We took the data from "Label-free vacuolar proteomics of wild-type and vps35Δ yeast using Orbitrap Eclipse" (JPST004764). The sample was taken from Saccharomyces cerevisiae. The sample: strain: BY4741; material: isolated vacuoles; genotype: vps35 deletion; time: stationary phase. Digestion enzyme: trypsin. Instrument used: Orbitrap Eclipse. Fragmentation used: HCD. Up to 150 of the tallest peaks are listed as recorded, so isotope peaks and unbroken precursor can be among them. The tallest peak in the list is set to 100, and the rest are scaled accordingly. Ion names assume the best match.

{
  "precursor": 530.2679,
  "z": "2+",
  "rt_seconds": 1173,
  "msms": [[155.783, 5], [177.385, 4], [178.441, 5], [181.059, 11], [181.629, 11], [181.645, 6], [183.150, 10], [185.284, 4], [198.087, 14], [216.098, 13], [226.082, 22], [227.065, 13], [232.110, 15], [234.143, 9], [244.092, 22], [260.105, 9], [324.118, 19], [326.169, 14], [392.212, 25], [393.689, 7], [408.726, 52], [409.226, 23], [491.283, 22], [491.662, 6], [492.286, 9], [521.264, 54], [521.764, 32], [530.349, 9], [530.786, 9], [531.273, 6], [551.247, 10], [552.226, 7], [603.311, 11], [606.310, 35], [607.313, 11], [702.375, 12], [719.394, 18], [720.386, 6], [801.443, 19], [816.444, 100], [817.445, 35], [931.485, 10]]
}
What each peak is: 816.444 [y8+] | 521.264 [parent-H2O++] | 408.726 [y8++] | 817.445 [y8+ isotope] | 606.310 [y6+] | 521.764 [parent-H2O++ isotope] | 392.212 [y4+] | 409.226 [y8++ isotope] | 491.283 [y5+] | 244.092 [b2+] | 226.082 [b2-H2O+] | 324.118 [b3-NH3+] | 719.394 [y7+] | 326.169 [int. DPL] | 227.065 [b2-NH3+] | 216.098 [a2+] | 702.375 [y7-NH3+] | 607.313 [y6+ isotope] | 551.247 [b5-H2O+] | 931.485 [y9+] | 492.286 [y5+ isotope] | 234.143 [y2+] | 552.226 [b5-NH3+]
Proposed sequence: QDPLDVSASK (firm)
Modified residues: none | Chemical formula: C44H74N12O18 | Precursor mass error: -3.0 ppm | Backbone bonds with an ion: 7 of 9 | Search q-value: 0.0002 | Measured neutral mass: 1058.521 Da